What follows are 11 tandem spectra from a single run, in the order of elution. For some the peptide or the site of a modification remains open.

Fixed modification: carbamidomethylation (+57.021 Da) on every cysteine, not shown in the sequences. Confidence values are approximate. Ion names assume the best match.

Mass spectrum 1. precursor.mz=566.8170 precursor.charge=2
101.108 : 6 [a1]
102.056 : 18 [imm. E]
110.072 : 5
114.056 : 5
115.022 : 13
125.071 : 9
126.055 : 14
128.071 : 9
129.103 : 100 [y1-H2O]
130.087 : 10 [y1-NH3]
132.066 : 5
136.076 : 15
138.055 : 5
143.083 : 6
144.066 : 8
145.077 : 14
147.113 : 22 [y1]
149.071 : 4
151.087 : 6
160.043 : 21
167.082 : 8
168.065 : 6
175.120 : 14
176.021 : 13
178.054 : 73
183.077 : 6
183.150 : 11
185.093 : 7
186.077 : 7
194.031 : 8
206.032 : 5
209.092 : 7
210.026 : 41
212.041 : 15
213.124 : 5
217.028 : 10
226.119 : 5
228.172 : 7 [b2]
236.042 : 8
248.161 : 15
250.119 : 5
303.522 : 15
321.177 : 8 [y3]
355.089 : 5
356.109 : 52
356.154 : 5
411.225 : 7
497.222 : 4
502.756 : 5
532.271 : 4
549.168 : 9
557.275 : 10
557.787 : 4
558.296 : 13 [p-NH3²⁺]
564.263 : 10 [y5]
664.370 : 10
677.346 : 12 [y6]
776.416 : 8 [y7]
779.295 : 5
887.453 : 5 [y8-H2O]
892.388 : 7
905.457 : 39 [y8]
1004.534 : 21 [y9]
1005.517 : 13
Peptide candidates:
- KVEVLNESSK (0.99)
Modified residues: none
Molecular formula: C48H85N13O18
Calculated mass: 1131.6136 Da
Matched intensity: 33%
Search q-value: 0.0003
Source protein: Small ribosomal subunit protein uS19 (rpsS, A0ABT6T9D4)
Order not fixed by the main ion series: N6-E7

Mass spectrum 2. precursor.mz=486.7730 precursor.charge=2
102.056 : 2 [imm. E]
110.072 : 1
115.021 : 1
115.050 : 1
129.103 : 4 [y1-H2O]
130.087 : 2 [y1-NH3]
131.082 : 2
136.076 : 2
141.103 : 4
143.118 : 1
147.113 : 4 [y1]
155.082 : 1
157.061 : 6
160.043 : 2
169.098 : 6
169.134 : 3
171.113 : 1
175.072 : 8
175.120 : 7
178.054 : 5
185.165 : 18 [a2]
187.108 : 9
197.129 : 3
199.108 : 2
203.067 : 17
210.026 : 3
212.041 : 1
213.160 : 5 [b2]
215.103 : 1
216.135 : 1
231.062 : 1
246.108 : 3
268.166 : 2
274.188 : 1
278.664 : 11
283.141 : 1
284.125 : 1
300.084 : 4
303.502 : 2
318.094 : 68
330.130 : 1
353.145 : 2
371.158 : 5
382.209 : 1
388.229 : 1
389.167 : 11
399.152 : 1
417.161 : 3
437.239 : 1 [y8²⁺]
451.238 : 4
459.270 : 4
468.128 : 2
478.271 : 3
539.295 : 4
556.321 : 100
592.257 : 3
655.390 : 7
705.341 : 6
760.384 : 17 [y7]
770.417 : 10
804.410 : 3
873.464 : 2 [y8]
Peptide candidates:
- VIGQEEAVK (0.75)
- VLVQEEAGK (0.15)
The evidence is split between these peptides.

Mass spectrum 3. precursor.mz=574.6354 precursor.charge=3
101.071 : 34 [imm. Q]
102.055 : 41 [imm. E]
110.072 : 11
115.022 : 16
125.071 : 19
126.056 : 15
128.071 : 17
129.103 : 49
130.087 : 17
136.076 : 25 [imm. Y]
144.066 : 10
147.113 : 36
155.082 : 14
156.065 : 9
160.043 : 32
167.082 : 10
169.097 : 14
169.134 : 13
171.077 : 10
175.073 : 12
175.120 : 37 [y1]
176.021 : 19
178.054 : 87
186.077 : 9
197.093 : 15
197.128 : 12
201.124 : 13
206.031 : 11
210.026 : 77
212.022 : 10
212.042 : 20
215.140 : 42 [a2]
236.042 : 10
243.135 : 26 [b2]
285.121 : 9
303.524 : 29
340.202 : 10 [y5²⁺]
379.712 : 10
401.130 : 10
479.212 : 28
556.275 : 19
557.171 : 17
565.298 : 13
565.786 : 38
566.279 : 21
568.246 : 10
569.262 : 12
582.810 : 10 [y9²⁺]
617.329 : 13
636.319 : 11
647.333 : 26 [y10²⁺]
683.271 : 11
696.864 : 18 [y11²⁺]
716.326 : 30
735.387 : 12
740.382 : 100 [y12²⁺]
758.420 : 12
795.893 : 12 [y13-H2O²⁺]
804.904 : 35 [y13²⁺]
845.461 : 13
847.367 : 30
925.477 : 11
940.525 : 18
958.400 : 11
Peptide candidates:
- IESVEIQEDKRYGR (0.99)
Modified residues: none
Molecular formula: C73H120N22O26
Calculated mass: 1720.8744 Da
Matched intensity: 30%
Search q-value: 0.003
Source protein: DNA-directed RNA polymerase subunit alpha (rpoA, A0ABT6TAV5)
Order not fixed by the main ion series: I6-D9, K10-G13

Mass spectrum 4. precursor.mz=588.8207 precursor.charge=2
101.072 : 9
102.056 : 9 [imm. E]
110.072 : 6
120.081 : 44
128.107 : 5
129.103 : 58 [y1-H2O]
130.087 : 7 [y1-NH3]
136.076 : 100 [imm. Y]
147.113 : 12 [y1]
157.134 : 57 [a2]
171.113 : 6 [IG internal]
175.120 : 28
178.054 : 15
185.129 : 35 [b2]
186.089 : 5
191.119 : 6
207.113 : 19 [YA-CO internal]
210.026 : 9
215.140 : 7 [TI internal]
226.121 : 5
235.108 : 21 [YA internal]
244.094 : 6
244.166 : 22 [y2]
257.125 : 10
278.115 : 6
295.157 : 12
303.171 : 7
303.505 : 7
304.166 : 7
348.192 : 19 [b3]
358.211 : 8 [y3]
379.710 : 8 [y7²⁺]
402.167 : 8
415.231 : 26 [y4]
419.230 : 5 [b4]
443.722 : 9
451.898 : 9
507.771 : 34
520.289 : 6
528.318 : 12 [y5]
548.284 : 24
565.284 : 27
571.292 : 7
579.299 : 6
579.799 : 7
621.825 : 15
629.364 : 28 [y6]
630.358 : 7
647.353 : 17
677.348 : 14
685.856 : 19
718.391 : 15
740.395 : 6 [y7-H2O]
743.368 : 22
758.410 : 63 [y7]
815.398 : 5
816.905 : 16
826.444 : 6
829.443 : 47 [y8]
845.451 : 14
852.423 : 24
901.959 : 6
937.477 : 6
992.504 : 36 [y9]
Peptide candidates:
- ALYAETIGNPK (0.99)
Modified residues: none
Molecular formula: C53H85N13O17
Calculated mass: 1175.6186 Da
Matched intensity: 55%
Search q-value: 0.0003
Source protein: Homocysteine synthase (KB449_21880, A0ABT6TLA0)
Order not fixed by the main ion series: A1-L2

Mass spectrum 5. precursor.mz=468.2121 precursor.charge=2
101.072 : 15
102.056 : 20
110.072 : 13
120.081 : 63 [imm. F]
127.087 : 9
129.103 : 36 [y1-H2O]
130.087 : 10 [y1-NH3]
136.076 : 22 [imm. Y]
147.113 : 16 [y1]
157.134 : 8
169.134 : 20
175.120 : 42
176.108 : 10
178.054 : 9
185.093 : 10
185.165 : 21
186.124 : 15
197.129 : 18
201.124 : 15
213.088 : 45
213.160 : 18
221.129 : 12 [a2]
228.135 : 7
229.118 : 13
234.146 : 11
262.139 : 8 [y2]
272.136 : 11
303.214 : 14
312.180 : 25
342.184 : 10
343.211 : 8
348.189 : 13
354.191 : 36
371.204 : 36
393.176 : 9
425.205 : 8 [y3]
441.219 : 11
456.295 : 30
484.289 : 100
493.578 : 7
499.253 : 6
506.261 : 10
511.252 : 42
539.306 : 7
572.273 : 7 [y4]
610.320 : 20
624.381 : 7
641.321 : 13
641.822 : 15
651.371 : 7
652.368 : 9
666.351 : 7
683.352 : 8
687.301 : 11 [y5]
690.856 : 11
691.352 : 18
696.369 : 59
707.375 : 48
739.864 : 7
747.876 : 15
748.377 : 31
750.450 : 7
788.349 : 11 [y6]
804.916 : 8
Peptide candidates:
- FTDFYDK (0.90)
Modified residues: none
Molecular formula: C45H58N8O14
Calculated mass: 934.4072 Da
Matched intensity: 17%
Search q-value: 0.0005
Source protein: Aldolase catalytic domain-containing protein (KB449_06480, A0ABT6TCN5)
Order not fixed by the main ion series: none
Probably mixed in: RDVLPDPVYNSK/3 at m/z 468.25, with 234.146 (y2), 272.136 (b2), 348.189 (y3), 371.204 (b3), 484.289 (b4), 511.252 (y4), 610.320 (y5), 696.369 (b6), 707.375 (y6)

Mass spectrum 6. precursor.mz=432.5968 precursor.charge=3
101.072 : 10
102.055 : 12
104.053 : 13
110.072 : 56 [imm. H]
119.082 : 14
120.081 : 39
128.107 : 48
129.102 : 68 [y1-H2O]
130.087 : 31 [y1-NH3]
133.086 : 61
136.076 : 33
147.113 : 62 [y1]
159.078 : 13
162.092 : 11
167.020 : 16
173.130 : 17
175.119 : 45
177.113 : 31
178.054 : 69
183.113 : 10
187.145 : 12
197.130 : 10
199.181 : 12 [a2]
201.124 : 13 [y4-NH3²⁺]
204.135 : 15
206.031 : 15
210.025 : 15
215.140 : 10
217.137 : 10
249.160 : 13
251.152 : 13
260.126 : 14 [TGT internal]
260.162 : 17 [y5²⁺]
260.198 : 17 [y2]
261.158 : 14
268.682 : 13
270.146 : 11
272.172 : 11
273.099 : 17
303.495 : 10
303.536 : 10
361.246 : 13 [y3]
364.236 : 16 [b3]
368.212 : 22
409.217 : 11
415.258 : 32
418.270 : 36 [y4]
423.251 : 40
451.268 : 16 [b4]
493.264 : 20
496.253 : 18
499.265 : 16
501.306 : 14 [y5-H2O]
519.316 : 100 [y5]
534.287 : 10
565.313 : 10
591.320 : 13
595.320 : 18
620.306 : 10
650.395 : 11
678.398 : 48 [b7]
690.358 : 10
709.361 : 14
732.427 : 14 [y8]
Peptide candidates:
- LLHSIGGVTGTLK (0.99)
Modified residues: none
Molecular formula: C58H102N16O17
Calculated mass: 1294.7609 Da
Matched intensity: 38%
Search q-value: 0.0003
Source protein: Methyl-accepting chemotaxis protein (KB449_04490, A0ABT6TBR0)
Order not fixed by the main ion series: L1-H3

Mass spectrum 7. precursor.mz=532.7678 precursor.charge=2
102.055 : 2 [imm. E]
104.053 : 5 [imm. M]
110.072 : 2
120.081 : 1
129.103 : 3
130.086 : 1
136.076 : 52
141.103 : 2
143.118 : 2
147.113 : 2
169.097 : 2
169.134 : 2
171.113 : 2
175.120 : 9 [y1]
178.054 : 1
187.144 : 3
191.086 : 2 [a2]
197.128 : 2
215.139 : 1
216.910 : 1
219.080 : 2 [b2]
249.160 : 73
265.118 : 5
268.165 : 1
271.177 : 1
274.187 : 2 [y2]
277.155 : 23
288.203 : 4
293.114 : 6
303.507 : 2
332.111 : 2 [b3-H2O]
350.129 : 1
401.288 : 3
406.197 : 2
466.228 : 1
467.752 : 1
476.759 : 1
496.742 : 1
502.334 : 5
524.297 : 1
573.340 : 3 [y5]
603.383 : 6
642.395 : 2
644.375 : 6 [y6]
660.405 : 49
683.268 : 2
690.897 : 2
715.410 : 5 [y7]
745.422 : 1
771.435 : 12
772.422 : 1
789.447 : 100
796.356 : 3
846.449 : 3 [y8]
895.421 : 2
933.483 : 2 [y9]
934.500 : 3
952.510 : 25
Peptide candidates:
- MSMAAGLEVR (0.90)
Modified residues: none
Molecular formula: C43H77N13O14S2
Calculated mass: 1063.5154 Da
Matched intensity: 9%
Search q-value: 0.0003
Source protein: asparagine synthase (glutamine-hydrolyzing) (asnB, A0ABT6TDB6)
Order not fixed by the main ion series: G6-E8

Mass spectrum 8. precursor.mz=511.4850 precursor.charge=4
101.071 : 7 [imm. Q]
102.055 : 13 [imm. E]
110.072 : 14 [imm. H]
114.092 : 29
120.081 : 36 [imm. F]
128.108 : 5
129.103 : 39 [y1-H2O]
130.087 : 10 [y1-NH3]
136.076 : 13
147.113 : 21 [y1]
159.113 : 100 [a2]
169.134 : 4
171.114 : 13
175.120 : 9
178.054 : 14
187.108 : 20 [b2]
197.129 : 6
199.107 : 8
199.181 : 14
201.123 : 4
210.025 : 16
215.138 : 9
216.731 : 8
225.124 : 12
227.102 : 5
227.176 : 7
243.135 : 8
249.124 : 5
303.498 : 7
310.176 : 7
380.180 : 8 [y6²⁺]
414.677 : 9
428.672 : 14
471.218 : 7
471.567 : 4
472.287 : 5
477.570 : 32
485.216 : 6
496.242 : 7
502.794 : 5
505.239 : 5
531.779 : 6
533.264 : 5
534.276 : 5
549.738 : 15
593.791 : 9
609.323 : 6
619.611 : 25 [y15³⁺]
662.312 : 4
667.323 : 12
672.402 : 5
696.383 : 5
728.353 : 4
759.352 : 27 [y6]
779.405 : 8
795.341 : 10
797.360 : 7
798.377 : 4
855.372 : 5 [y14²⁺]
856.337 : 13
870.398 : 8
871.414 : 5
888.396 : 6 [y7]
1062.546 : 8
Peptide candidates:
- SVFDDHGFHIEPEEQEK (0.90)
Modified residues: none
Molecular formula: C90H127N23O32
Calculated mass: 2041.9017 Da
Matched intensity: 43%
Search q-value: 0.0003
Source protein: Cytochrome c oxidase subunit 1 (ctaD, A0ABT6TQA1)
Order not fixed by the main ion series: S1-V2, D4-I10, P12-E16

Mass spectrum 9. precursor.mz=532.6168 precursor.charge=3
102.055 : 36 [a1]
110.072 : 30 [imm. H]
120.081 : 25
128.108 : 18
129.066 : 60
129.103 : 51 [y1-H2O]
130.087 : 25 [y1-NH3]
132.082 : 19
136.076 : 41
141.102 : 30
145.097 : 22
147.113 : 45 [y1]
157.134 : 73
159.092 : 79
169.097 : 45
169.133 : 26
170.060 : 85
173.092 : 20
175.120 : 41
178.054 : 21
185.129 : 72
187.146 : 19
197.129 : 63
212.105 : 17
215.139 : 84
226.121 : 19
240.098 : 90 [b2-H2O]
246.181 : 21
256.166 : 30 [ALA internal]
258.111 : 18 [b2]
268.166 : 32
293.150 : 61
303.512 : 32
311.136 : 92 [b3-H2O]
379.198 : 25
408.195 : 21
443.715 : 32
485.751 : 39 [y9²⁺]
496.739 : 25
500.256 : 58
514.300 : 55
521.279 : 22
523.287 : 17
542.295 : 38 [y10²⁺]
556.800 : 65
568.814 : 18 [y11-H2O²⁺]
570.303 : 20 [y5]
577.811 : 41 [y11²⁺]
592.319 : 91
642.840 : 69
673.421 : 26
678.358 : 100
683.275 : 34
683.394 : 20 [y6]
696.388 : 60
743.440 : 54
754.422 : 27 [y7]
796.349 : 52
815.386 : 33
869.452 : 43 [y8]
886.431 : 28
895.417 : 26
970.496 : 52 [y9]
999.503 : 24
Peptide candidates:
- EQALALTDALNHTAK (0.90)
Modified residues: none
Molecular formula: C68H114N20O24
Calculated mass: 1594.8315 Da
Matched intensity: 27%
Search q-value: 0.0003
Source protein: Flagellar hook-associated protein 1 (flgK, A0ABT6TVU5)
Order not fixed by the main ion series: E1-Q2, A3-L4, N11-A14

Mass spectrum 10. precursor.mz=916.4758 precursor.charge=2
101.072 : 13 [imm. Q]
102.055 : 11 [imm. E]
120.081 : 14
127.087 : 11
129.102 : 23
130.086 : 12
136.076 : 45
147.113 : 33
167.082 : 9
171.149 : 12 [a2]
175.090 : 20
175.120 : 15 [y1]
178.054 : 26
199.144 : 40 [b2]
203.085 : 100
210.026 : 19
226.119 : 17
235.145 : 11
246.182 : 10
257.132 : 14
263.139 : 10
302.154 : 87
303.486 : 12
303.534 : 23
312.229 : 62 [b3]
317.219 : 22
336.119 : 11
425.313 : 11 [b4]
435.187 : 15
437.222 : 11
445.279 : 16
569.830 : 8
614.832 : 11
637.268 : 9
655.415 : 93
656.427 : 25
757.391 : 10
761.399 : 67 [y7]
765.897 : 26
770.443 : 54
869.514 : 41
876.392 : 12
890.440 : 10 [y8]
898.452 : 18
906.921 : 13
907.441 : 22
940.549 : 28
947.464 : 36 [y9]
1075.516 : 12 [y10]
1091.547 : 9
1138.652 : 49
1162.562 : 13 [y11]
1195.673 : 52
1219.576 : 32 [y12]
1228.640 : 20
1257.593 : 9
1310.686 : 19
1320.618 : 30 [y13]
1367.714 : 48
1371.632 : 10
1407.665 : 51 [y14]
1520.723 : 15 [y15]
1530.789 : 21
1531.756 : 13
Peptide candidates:
- VVILSTGSQGEPMSALSR (0.90)
Modified residues: none
Molecular formula: C77H134N22O27S
Calculated mass: 1830.9509 Da
Matched intensity: 27%
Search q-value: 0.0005
Source protein: Ribonuclease J (rnj, A0ABT6TJX5)
Order not fixed by the main ion series: P12-S17

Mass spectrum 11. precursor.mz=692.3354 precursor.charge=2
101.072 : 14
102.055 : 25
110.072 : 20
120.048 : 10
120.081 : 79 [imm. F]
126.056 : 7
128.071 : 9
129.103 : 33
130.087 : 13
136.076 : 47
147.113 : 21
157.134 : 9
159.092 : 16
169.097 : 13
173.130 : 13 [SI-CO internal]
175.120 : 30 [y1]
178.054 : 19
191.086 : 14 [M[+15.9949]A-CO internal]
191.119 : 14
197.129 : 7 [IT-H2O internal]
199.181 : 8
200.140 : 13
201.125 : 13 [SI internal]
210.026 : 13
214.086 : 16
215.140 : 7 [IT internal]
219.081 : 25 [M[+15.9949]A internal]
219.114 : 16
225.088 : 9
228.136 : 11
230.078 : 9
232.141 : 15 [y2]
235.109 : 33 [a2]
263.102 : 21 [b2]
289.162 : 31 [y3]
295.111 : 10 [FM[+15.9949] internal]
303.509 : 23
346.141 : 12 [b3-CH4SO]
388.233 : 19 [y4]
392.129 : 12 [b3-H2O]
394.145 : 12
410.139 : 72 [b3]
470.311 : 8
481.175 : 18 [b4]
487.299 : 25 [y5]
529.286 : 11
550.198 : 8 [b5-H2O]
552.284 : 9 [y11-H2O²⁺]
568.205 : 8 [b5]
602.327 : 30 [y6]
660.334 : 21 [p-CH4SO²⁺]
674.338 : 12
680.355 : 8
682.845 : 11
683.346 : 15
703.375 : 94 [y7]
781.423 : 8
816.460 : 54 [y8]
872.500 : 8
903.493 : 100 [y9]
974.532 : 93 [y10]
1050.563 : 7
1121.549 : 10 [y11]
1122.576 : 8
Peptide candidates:
- DFM[+15.9949]ASITDVVGGR (0.99)
Modified residues: oxidation on M3
Molecular formula: C58H94N16O21S
Calculated mass: 1382.6500 Da
Matched intensity: 64%
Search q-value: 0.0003
Source protein: UPF0145 protein KB449_12085 (KB449_12085, A0ABT6TG73)
Order not fixed by the main ion series: D1-F2

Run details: Taxonomy: Cohnella sp. Cleaved with trypsin. Mass spectrometer Q Exactive HF, fragmentation HCD.